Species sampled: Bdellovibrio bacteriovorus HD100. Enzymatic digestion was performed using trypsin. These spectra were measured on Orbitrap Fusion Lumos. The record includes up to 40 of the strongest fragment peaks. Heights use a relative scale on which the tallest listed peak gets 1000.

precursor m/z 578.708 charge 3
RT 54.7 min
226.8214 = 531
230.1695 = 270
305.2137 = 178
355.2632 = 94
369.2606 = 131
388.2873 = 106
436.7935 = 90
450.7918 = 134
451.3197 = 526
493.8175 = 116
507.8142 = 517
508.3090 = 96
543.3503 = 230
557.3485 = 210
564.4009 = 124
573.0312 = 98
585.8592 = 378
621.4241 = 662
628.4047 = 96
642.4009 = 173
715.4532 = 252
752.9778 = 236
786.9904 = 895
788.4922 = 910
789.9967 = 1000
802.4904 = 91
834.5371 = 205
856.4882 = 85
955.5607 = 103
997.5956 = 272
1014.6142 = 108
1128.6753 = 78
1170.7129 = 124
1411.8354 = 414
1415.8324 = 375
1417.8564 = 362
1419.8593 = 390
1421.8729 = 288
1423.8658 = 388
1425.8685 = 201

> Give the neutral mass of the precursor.
1733.102 Da = 3 × (m/z − 1.00728).

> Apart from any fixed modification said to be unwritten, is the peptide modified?
Yes, report a TMTpro tag on the N-terminus, a TMTpro tag on K1 and a TMTpro tag on K7.

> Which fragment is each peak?
* 451.3197 = y1+
* 564.4009 = y2+
* 621.4241 = y3+
* 834.5371 = y5+
* 997.5956 = y6+
* 369.2606 = b1++
* 450.7918 = b2++
* 1014.6142 = b3+
* 507.8142 = b3++
* 557.3485 = b4++
* 1170.7129 = b5+
* 585.8592 = b5++
* 642.4009 = b6++
* 573.0312 = precursor-NH3+++
* 305.2137 = intact tag

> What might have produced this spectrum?
[+304.2071]-K[+304.2071]YNVGIK[+304.2071]
Assignment confidence: 0.99
Close rivals: n/a

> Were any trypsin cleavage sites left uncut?
Yes: after K1 (1 in all).